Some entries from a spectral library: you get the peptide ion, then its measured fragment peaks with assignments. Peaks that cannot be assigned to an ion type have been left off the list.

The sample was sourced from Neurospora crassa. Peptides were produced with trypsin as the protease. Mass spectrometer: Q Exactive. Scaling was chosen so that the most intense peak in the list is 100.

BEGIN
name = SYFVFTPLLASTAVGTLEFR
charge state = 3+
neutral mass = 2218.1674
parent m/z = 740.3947
120.081 96 = imm. F;
136.076 23 = imm. Y;
175.119 17 = y1;
223.108 100 = a2;
251.103 72 = b2;
322.188 29 = y2;
324.228 19 = int(PLL);
395.266 11 = int(PLLA);
398.171 38 = b3;
451.234 10 = y3;
564.315 10 = y4;
665.363 11 = y5;
722.384 62 = y6;
821.455 37 = y7;
892.488 18 = y8;
993.544 12 = y9;
1080.582 11 = y10;
1151.609 18 = y11
END
Certainty: 99%